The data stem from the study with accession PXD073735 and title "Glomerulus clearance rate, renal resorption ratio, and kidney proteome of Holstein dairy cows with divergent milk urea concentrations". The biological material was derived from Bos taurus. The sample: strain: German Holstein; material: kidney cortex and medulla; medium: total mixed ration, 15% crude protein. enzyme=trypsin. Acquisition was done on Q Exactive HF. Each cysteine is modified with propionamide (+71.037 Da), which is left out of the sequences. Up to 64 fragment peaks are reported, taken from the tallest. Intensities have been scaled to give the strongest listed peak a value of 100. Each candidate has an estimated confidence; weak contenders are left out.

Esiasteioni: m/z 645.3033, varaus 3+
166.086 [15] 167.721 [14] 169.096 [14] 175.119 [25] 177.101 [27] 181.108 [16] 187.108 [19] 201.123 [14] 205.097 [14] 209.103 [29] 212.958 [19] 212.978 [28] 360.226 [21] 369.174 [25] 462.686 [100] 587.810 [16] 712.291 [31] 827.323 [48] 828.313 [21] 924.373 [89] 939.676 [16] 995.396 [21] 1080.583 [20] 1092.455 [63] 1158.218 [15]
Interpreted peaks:
| m/z | ion |
|---|---|
| 169.096 | internal-PA |
| 175.119 | y1 |
| 177.101 | a2 |
| 205.097 | b2 |
| 369.174 | internal-PGVD |
| 462.686 | y8²⁺ |
| 712.291 | y6 |
| 827.323 | y7 |
| 924.373 | y8 |
| 995.396 | y9 |
| 1092.455 | y10 |
Candidates: {"GFIGPGVDVPAPDM[Dioxidation]STGER": 0.35}